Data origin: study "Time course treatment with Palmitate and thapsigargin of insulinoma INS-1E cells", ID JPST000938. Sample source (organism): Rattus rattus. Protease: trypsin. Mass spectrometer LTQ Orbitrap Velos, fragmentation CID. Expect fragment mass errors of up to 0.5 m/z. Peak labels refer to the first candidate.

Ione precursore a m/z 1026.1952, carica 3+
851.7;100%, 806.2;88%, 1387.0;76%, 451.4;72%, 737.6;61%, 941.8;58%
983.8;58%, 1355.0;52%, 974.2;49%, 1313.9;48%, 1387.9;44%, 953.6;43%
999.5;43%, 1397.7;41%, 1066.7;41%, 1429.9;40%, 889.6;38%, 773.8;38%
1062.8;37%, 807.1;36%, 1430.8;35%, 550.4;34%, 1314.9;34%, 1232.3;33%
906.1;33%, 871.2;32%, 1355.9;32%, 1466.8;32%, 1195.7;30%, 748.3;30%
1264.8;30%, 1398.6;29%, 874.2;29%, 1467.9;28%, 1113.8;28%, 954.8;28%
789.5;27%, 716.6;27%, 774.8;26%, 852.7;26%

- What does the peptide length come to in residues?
  20 residues long.

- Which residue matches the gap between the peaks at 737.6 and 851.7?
  Observed difference: 114.1. Matching residue: asparagine (N). Residue mass: 114.0.

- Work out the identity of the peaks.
  - 851.7: b2
- 806.2: b10++
- 451.4: y1
- 737.6: b1
- 941.8: b13++
- 1313.9: b19++
- 953.6: y5
- 1066.7: y6
- 1062.8: b15++
- 550.4: y2
- 906.1: b12++
- 1466.8: y10
- 1195.7: y7
- 748.3: b9++
- 1467.9: y10 isotope
- 1113.8: y18++
- 954.8: y5 isotope
- 789.5: y4-NH3
- 852.7: b2 isotope

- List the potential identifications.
  * (itraq8)-K(itraq8)NPGM(ox)GNGDDEAAELM(ox)QQVK(itraq8) - 99%

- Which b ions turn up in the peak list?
  b1, b2, b9, b10, b12, b13, b15 and b19.

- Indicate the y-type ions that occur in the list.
  y1, y2, y5, y6, y7, y10 and y18.

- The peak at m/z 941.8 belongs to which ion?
  Peak m/z 941.8 -> b13++: the first 13 residues (KNPGMGNGDDEAA), charge 2+.

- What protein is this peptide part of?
  Microtubule-associated protein RP/EB family member 1 (Mapre1, Q66HR2, Rattus norvegicus), residues 182 to 201.